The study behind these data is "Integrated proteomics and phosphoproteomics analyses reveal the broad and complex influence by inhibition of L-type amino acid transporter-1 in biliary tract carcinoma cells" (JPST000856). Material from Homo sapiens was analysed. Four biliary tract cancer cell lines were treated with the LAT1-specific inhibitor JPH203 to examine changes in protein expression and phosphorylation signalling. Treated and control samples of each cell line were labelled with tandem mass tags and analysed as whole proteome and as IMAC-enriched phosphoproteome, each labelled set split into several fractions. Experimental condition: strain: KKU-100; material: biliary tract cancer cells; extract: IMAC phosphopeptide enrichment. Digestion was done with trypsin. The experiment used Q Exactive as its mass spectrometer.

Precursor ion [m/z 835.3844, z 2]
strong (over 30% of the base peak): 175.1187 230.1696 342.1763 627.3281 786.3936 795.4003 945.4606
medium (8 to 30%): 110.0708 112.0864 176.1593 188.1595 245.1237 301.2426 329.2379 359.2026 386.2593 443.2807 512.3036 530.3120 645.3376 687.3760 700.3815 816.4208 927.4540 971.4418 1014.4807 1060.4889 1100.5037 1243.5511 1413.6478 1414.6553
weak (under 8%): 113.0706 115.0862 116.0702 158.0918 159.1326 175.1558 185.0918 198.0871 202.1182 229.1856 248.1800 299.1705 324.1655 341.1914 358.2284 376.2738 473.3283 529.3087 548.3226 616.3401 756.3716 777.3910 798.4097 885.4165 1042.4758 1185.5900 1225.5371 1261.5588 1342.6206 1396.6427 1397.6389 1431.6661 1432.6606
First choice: [TMT6plex]-VGGS[Phospho]DEEASGIPSR
Match confidence: almost certain, 99%
PTMs: a TMT 6/10/11-plex tag on the N-terminus and phosphorylation on S4
Theoretical neutral mass: 1668.7559 Da
Precursor error: -1.0 ppm
Matched intensity: 67%
Cleavages seen: 11 of 13
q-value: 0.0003
Organism: Homo sapiens
Order not fixed by the main ion series: G10-I11, P12-S13
Peaks accounted for: R-17 immonium (112.0864) | y1-17 (158.0918) | y1 (175.1187) | int. PS (185.0918) | intact tag (230.1696) | y2-17 (245.1237) | a1 (301.2426) | b1 (329.2379) | y3-18 (341.1914) | y3-17 (342.1763) | y3 (359.2026) | b2 (386.2593) | b3 (443.2807) | b4-98 (512.3036) | y5 (529.3087) | y6 (616.3401) | b5-98 (627.3281) | y7 (687.3760) | b6-98 (756.3716) | p-98^2 (786.3936) | y8-18 (798.4097) | y8 (816.4208) | b7-98 (885.4165) | y9-18 (927.4540) | y9 (945.4606) | y10-18 (1042.4758) | y10 (1060.4889) | b10-98 (1100.5037) | y13-98 (1243.5511)